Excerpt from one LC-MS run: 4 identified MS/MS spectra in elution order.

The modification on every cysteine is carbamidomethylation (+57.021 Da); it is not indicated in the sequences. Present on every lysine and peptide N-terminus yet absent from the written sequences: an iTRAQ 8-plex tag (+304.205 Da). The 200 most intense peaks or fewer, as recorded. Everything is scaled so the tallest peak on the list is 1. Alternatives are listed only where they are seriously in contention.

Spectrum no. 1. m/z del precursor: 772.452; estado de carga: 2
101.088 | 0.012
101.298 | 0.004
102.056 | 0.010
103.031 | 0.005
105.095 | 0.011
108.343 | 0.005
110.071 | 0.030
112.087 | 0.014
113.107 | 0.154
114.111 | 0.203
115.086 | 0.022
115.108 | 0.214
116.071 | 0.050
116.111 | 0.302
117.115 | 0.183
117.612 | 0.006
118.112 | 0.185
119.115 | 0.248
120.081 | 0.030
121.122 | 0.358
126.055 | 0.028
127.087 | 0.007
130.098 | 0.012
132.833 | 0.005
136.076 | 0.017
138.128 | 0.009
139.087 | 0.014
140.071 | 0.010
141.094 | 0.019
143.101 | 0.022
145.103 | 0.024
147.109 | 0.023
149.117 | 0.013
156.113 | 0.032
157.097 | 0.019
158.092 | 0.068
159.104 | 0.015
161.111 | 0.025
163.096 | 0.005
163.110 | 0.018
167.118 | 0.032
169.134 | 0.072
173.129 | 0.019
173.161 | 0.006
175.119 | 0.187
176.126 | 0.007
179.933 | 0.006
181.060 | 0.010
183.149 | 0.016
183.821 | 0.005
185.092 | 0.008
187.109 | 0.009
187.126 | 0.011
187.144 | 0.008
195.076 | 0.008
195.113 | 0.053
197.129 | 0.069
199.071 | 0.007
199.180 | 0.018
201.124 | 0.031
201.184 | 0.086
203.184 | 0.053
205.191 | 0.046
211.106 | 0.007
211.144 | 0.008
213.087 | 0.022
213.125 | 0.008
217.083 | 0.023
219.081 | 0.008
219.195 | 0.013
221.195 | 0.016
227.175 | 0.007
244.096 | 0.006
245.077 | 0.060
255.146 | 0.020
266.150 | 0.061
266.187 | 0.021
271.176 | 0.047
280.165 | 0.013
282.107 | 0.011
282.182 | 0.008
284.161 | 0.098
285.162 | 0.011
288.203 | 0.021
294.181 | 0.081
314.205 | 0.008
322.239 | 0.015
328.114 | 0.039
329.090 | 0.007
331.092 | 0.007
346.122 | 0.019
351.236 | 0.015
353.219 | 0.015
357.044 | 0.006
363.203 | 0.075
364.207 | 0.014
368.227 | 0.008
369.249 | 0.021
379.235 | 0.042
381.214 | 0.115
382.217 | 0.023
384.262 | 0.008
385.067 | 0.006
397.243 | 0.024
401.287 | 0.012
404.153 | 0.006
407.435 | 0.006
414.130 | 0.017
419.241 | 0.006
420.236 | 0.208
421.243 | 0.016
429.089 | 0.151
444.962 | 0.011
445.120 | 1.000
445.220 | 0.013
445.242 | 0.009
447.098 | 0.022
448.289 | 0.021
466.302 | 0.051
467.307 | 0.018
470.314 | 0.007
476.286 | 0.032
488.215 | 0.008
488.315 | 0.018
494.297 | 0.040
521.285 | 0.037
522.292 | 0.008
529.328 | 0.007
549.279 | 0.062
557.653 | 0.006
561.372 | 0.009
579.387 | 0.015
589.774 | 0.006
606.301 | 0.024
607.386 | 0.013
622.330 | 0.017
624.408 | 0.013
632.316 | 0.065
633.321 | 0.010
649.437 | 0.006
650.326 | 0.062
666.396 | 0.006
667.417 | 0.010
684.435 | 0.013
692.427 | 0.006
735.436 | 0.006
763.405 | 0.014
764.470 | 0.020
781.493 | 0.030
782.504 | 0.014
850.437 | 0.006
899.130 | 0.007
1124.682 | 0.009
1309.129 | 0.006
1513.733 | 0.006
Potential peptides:
1) DETIPPVSLLR [0.99]
Fragment matches: 102.056 -> E immonium, 112.087 -> R-NH3 immonium, 113.107 -> reporter, 114.111 -> reporter, 115.108 -> reporter, 116.111 -> reporter, 117.115 -> reporter, 118.112 -> reporter, 119.115 -> reporter, 121.122 -> reporter, 158.092 -> y1-NH3, 175.119 -> y1, 176.126 -> y1+i, 266.150 -> int(PVS-H2O), 271.176 -> y2-NH3, 284.161 -> int(PVS), 285.162 -> int(PVS)+i, 288.203 -> y2, 294.181 -> int(PPV), 314.205 -> int(SLL), 381.214 -> int(PPVS), 382.217 -> int(PPVS)+i, 384.262 -> y3-NH3, 397.243 -> int(PVSL), 401.287 -> y3, 420.236 -> b1, 421.243 -> b1+i, 470.314 -> y4-H2O, 488.315 -> y4, 494.297 -> int(PPVSL), 521.285 -> a2, 522.292 -> a2+i, 549.279 -> b2, 607.386 -> int(PPVSLL), 622.330 -> a3, 632.316 -> b3-H2O, 633.321 -> b3-H2O+i, 650.326 -> b3, 667.417 -> y6-NH3, 684.435 -> y6, 763.405 -> b4, 764.470 -> y7-NH3, 781.493 -> y7, 782.504 -> y7+i, 1124.682 -> y10

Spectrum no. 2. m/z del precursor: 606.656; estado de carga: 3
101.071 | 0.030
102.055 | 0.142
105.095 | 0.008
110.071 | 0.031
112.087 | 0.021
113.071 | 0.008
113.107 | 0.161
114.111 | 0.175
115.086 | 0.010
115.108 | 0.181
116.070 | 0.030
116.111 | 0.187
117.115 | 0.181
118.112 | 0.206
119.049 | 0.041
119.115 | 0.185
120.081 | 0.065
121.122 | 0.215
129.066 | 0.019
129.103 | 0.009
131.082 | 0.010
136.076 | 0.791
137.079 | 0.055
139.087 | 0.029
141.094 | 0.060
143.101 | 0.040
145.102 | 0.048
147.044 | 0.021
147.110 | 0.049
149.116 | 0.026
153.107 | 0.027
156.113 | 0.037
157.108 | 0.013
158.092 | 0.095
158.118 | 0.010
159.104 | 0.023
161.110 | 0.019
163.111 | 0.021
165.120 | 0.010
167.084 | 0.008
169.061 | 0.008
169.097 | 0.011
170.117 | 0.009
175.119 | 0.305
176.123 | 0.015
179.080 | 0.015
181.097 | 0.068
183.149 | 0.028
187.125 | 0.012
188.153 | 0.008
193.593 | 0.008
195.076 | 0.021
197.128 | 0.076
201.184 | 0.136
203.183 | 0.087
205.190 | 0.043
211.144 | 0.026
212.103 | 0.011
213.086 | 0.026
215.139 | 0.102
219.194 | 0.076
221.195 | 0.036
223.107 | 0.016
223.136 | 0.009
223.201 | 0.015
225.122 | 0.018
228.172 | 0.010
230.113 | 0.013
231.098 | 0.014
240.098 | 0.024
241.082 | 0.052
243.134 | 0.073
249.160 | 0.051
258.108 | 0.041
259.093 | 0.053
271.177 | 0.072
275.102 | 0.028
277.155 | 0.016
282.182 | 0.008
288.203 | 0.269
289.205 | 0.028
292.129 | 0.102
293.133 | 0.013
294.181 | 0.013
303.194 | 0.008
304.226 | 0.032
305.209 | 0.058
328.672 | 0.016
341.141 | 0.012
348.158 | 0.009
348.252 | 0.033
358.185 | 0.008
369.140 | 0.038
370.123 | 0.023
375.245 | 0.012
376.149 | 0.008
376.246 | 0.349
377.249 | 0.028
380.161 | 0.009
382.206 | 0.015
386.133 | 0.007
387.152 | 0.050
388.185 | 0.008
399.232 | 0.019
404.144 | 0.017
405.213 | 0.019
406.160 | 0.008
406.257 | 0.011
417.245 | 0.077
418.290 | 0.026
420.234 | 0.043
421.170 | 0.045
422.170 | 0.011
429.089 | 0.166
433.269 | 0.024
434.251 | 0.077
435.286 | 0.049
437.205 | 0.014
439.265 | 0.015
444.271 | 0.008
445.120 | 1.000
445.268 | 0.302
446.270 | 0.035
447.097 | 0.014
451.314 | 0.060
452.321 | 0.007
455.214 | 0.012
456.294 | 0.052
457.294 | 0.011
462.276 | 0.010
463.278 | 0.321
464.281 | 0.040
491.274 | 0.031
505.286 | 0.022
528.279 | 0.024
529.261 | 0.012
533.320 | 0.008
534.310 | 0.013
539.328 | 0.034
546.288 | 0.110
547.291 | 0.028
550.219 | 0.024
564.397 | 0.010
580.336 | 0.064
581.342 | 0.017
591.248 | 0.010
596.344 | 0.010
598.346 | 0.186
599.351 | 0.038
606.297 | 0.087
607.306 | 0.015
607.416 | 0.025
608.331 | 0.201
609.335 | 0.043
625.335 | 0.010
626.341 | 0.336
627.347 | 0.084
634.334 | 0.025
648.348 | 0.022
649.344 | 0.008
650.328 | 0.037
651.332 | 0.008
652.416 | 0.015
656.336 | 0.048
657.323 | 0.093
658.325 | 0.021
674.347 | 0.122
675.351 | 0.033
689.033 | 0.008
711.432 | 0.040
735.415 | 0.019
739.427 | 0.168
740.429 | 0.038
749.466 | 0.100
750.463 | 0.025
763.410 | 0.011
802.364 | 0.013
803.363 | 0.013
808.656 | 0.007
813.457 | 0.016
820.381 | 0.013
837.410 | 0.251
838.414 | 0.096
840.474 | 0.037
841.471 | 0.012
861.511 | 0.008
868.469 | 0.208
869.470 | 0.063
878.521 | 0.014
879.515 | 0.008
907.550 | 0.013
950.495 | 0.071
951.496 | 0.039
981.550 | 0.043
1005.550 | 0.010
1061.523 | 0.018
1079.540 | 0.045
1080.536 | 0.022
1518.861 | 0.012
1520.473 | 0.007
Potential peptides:
1) ASYLEIYQEEIR [0.99]
Fragment matches: 101.071 -> Q immonium, 102.055 -> E immonium, 112.087 -> R-NH3 immonium, 113.107 -> reporter, 114.111 -> reporter, 115.108 -> reporter, 116.111 -> reporter, 117.115 -> reporter, 118.112 -> reporter, 119.115 -> reporter, 121.122 -> reporter, 136.076 -> Y immonium, 137.079 -> Y immonium+i, 157.108 -> y1-H2O, 158.092 -> y1-NH3, 175.119 -> y1, 176.123 -> y1+i, 215.139 -> int(LE-CO), 225.122 -> int(LE-H2O), 230.113 -> int(QE-CO), 231.098 -> int(EE-CO), 240.098 -> int(QE-H2O), 241.082 -> int(EE-H2O), 243.134 -> int(LE), 249.160 -> int(YL-CO), 258.108 -> int(QE), 259.093 -> int(EE), 271.177 -> y2-NH3, 277.155 -> int(YL), 288.203 -> y2, 289.205 -> y2+i, 292.129 -> int(YQ), 293.133 -> int(YQ)+i, 305.209 -> whole tag, 328.672 -> y5-H2O(2+), 348.252 -> a1, 369.140 -> int(QEE-H2O), 376.246 -> b1, 377.249 -> b1+i, 387.152 -> int(QEE), 399.232 -> y3-H2O, 405.213 -> int(IYQ), 417.245 -> y3, 421.170 -> int(YQE), 422.170 -> int(YQE)+i, 435.286 -> a2, 445.268 -> b2-H2O, 446.270 -> b2-H2O+i, 463.278 -> b2, 464.281 -> b2+i, 528.279 -> y4-H2O, 529.261 -> y4-NH3, 546.288 -> y4, 547.291 -> y4+i, 550.219 -> int(YQEE), 598.346 -> a3, 599.351 -> a3+i, 608.331 -> b3-H2O, 609.335 -> b3-H2O+i, 626.341 -> b3, 627.347 -> b3+i, 656.336 -> y5-H2O, 657.323 -> y5-NH3, 658.325 -> y5-NH3+i, 674.347 -> y5, 675.351 -> y5+i, 711.432 -> a4, 739.427 -> b4, 740.429 -> b4+i, 820.381 -> y6-NH3, 837.410 -> y6, 838.414 -> y6+i, 840.474 -> a5, 841.471 -> a5+i, 868.469 -> b5, 869.470 -> b5+i, 950.495 -> y7, 951.496 -> y7+i, 981.550 -> b6, 1061.523 -> y8-H2O, 1079.540 -> y8, 1080.536 -> y8+i

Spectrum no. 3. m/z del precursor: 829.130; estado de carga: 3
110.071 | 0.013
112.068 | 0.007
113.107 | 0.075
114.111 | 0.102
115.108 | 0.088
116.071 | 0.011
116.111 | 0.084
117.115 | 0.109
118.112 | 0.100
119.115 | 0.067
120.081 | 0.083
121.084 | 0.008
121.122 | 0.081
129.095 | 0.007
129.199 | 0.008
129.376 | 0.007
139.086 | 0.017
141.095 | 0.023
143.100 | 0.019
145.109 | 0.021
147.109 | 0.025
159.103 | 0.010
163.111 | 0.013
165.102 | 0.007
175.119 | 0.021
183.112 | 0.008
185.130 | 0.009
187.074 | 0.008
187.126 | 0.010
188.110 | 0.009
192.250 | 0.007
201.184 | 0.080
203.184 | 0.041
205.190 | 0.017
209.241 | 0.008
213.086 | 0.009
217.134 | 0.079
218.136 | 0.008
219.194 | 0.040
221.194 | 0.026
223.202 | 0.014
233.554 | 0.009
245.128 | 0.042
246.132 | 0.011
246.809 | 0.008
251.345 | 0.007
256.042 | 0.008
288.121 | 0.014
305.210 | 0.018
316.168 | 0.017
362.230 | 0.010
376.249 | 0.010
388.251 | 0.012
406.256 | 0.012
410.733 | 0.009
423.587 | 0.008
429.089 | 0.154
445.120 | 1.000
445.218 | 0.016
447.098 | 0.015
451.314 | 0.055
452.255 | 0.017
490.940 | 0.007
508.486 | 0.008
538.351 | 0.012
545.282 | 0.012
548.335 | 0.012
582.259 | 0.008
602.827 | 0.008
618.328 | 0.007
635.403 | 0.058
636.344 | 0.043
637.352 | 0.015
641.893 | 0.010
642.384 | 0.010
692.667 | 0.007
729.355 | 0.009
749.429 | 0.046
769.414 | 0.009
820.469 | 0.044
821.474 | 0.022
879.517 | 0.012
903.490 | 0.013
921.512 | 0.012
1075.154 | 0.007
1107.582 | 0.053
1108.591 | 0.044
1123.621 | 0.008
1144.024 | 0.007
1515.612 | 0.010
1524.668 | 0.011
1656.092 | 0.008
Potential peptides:
1) TTELATADPFALAPFPSK [0.99]
Fragment matches: 113.107 -> reporter, 114.111 -> reporter, 115.108 -> reporter, 116.111 -> reporter, 117.115 -> reporter, 118.112 -> reporter, 119.115 -> reporter, 121.122 -> reporter, 305.210 -> whole tag, 406.256 -> b1, 451.314 -> y1, 538.351 -> y2, 618.328 -> b3-H2O, 635.403 -> y3, 636.344 -> b3, 637.352 -> b3+i, 749.429 -> b4, 820.469 -> b5, 821.474 -> b5+i, 879.517 -> y5, 903.490 -> b6-H2O, 921.512 -> b6, 1107.582 -> b8, 1108.591 -> b8+i

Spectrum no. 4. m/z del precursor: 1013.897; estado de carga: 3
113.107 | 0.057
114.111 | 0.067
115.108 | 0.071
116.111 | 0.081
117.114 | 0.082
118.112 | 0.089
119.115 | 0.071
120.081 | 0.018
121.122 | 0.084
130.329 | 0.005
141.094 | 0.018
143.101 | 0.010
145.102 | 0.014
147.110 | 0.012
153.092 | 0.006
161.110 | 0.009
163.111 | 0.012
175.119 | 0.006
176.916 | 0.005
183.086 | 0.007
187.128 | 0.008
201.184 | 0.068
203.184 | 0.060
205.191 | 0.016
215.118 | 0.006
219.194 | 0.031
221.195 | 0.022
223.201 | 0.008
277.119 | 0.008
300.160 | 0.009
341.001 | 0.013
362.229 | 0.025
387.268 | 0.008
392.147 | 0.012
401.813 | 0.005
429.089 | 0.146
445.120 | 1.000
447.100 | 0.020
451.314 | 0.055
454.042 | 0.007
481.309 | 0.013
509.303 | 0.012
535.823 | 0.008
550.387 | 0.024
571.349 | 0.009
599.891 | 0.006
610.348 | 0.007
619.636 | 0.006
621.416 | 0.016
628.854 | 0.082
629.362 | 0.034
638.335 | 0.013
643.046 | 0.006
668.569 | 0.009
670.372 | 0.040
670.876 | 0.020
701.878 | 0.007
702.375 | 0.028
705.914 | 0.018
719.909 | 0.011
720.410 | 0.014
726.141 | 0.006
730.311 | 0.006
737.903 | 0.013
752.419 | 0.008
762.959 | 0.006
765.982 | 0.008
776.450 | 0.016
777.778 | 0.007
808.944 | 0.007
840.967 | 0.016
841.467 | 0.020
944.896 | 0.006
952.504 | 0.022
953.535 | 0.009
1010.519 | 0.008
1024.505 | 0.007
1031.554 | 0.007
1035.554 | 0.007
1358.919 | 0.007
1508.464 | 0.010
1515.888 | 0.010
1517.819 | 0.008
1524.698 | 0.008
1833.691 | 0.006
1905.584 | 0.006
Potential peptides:
1) GFEKADM(ox)VIEAVFEDLAVK [0.90]
Fragment matches: 113.107 -> reporter, 114.111 -> reporter, 115.108 -> reporter, 116.111 -> reporter, 117.114 -> reporter, 118.112 -> reporter, 119.115 -> reporter, 121.122 -> reporter, 362.229 -> b1, 451.314 -> y1, 481.309 -> a2, 509.303 -> b2, 535.823 -> b4(2+), 550.387 -> y2, 571.349 -> b5(2+), 610.348 -> a3, 621.416 -> y3, 628.854 -> b6(2+), 629.362 -> b6(2+)+i, 638.335 -> b3, 702.375 -> b7(2+), 1031.554 -> b13(2+)

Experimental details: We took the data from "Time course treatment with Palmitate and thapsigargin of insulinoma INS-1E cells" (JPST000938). Taxon: Rattus rattus. Conditions of this sample: material: INS-1E insulinoma cells; strain: INS-1E. Proteins were digested with trypsin. Mass spectrometer LTQ Orbitrap Velos, fragmentation HCD.